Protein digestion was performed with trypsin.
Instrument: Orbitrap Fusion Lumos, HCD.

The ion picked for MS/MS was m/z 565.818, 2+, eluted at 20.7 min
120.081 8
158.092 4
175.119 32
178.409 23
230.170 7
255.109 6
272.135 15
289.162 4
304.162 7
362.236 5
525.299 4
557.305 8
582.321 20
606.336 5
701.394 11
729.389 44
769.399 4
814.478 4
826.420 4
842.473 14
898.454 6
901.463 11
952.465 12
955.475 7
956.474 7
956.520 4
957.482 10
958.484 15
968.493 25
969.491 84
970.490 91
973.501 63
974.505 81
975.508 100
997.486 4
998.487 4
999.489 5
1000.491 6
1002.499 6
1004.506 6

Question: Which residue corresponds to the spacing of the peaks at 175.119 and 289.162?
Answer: The residue mass of asparagine (N) is 114.043, which matches the gap of 114.043.

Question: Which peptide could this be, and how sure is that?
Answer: [TMTpro]-GYGFINR
Reliability: 0.99

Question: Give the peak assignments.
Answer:
  729.389 b_4
  175.119 y_1
  582.321 b_3
  272.135 y_2-NH3
  842.473 b_5
  701.394 a_4
  120.081 immonium F
  557.305 p-NH3++
  606.336 y_5
  362.236 b_1
  158.092 y_1-NH3
  289.162 y_2
  525.299 b_2
  814.478 a_5
  769.399 y_6
  956.520 b_6